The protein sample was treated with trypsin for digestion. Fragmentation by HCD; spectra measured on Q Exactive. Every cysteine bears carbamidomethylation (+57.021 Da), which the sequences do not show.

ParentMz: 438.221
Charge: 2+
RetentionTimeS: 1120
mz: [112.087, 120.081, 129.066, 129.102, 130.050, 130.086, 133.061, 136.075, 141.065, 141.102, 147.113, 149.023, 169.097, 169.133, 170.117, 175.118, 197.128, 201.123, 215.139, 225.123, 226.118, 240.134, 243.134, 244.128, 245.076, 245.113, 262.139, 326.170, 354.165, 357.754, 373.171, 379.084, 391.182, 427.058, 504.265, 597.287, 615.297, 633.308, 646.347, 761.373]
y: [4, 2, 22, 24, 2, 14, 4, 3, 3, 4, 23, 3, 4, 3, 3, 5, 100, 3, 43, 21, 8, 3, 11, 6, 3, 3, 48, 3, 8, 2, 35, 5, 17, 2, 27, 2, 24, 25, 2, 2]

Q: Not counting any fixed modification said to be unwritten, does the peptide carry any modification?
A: No modification to report.

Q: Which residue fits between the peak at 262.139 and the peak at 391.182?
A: With a residue mass of 129.043, glutamate (E) matches the gap of 129.043.

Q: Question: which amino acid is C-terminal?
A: Lysine (K).

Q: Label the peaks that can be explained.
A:
y2 262.139
a2 215.139
y3-H2O 373.171
y4 504.265
y5 633.308
y1-H2O 129.102
y5-H2O 615.297
y1 147.113
b2-H2O 225.123
y3 391.182
y1-NH3 130.086
b2 243.134
b3-H2O 354.165
y2-H2O 244.128
y2-NH3 245.113
int ED 245.076

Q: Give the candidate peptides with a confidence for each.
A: EIELEDK
Estimated confidence: confident, 99%